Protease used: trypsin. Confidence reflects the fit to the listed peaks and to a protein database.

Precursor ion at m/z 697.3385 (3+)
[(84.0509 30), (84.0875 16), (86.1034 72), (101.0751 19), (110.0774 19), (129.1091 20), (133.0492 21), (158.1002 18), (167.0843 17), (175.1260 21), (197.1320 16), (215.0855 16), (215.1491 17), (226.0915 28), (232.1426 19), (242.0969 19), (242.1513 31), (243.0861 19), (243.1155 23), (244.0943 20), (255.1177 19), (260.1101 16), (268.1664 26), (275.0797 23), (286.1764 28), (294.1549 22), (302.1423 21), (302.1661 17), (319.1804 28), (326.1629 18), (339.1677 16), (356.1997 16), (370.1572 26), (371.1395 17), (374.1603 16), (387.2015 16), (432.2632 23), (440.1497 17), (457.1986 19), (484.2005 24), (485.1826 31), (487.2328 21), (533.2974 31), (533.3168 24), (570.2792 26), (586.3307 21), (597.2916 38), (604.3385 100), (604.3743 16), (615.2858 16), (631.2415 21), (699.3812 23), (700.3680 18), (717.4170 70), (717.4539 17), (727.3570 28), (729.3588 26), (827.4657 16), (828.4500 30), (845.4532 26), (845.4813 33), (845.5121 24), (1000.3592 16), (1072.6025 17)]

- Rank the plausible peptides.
  QMQNIC[Carbamidomethyl]NENIQIATISGR (confident)

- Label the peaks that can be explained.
  232.1426  y2
319.1804  y3
432.2632  y4
533.2974  y5
604.3385  y6
717.4170  y7
845.4813  y8
1072.6025  y10
260.1101  b2
615.2858  b5
302.1423  y3-NH3
586.3307  y6-H2O
294.1549  y6-NH3^2
827.4657  y8-H2O
828.4500  y8-NH3
729.3588  y13-H2O^2
242.0969  b2-H2O
243.0861  b2-NH3
370.1572  b3-H2O
371.1395  b3-NH3
484.2005  b4-H2O
485.1826  b4-NH3
597.2916  b5-H2O
1000.3592  b8-H2O
242.1513  internal-IQ
244.0943  internal-NE
268.1664  internal-IAT-H2O
275.0797  internal-C[Carbamidomethyl]N
286.1764  internal-IAT
302.1661  internal-TIS
487.2328  internal-MQNI

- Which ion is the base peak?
  m/z: 604.3385 | Ion: y6 | Description: the last 6 residues (ATISGR), charge 1+

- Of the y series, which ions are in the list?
  y2, y3, y4, y5, y6, y7, y8 and y10.

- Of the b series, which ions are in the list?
  b2 and b5.